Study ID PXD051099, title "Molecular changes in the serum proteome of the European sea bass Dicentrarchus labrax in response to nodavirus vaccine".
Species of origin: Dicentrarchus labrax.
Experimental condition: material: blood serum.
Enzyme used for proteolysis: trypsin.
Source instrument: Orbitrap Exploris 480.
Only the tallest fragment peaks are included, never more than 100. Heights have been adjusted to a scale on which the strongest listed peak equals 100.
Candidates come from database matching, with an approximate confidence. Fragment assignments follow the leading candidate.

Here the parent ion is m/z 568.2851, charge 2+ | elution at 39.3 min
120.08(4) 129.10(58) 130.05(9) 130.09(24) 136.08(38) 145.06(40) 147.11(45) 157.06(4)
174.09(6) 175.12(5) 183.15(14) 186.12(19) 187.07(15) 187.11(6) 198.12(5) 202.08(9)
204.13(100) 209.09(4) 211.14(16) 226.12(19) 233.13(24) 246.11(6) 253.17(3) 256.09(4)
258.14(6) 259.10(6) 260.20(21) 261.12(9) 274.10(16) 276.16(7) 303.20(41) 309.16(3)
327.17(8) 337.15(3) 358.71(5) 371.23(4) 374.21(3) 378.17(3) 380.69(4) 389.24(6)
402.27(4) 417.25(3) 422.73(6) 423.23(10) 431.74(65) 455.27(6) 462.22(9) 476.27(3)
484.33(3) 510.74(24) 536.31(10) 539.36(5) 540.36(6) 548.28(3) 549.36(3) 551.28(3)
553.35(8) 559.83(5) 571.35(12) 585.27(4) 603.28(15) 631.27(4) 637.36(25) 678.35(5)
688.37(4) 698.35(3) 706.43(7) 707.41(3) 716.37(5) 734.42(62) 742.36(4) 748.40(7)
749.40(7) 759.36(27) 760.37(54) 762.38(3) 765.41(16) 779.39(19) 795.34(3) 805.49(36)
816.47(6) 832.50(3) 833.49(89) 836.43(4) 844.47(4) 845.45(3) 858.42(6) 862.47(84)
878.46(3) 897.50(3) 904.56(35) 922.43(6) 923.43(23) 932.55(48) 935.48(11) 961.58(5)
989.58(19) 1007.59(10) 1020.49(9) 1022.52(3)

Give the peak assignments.
y1 at 147.11, y2 at 260.20, y3 at 389.24, y4 at 536.31, y5 at 637.36, y6 at 765.41, y7 at 862.47, y7++ at 431.74, b2 at 145.06, b3 at 274.10, y1-H2O at 129.10, y1-NH3 at 130.09, y3-H2O at 371.23, y6-H2O++ at 374.21, y7-H2O++ at 422.73, b3-H2O at 256.09, a3 at 246.11, internal PQT-H2O at 309.16, internal PQT at 327.17, internal TFE at 378.17, internal PQTFE at 603.28, imm. F at 120.08

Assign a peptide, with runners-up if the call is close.
SGEPQTFELK
Match confidence: confident
Probably co-isolated: RITISYVVGK (2+), giving y2 at 204.13, y3 at 303.20, y4 at 402.27, b4 at 484.33, b5 at 571.35, b6 at 734.42, b7 at 833.49, b8 at 932.55, b9 at 989.58